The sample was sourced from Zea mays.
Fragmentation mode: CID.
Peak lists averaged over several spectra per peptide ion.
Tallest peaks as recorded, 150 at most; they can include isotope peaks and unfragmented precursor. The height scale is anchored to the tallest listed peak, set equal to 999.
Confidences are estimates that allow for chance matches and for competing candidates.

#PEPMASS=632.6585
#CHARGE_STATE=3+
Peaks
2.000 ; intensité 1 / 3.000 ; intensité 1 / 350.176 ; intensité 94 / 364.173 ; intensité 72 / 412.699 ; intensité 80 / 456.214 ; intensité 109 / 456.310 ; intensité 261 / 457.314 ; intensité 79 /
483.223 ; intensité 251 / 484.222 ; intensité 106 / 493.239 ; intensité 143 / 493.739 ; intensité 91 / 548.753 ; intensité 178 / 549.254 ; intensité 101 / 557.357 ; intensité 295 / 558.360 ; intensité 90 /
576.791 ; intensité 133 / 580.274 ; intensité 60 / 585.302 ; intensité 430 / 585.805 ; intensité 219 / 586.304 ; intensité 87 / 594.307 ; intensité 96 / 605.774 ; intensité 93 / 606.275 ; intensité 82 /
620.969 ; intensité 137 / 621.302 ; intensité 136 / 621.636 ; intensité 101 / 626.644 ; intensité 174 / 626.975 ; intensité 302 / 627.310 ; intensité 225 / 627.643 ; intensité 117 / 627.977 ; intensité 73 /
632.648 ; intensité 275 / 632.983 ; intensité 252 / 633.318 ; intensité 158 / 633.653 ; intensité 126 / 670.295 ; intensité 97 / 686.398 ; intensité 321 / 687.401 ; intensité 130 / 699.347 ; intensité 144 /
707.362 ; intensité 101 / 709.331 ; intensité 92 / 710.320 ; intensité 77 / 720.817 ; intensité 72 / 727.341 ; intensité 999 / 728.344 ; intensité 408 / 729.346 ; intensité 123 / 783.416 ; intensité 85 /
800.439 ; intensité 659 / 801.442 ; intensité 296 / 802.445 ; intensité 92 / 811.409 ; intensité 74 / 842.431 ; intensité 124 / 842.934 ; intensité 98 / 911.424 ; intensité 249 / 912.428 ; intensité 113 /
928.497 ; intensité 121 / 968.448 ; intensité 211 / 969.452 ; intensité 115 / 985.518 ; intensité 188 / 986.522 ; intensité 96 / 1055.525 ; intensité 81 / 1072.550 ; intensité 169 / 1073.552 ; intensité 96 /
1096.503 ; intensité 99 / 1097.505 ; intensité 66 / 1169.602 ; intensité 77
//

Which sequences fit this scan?
DPNRPFPSGQNETPLVK (very high)

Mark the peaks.
456.310 = y_4, 557.357 = y_5, 686.398 = y_6, 800.439 = y_7, 928.497 = y_8, 985.518 = y_9, 1072.550 = y_10, 1169.602 = y_11, 585.302 = y_11^2, 707.362 = y_13^2, 842.431 = y_15^2, 594.307 = y_16^3, 483.223 = b_4, 580.274 = b_5, 727.341 = b_6, 364.173 = b_6^2, 412.699 = b_7^2, 911.424 = b_8, 456.214 = b_8^2, 968.448 = b_9, 1096.503 = b_10, 548.753 = b_10^2, 605.774 = b_11^2, 670.295 = b_12^2, 720.817 = b_13^2, 783.416 = y_7-NH3, 1055.525 = y_10-NH3, 576.791 = y_11-NH3^2, 709.331 = b_6-H2O, 710.320 = b_6-NH3, 699.347 = a_6, 626.644 = prec-H2O^3, 626.975 = prec-NH3^3, 632.648 = prec^3, 457.314 = y_4+i, 484.222 = b_4+i, 549.254 = b_10^2+i, 558.360 = y_5+i, 585.805 = y_11^2+i, 586.304 = y_11^2+2i, 606.275 = b_11^2+i, 627.310 = prec-NH3^3+i, 627.643 = prec-NH3^3+2i, 627.977 = prec-NH3^3+3i, 632.983 = prec^3+i, 633.318 = prec^3+2i, 633.653 = prec^3+3i, 687.401 = y_6+i, 728.344 = b_6+i, 729.346 = b_6+2i, 801.442 = y_7+i, 802.445 = y_7+2i, 842.934 = y_15^2+i, 912.428 = b_8+i, 969.452 = b_9+i, 986.522 = y_9+i, 1073.552 = y_10+i, 1097.505 = b_10+i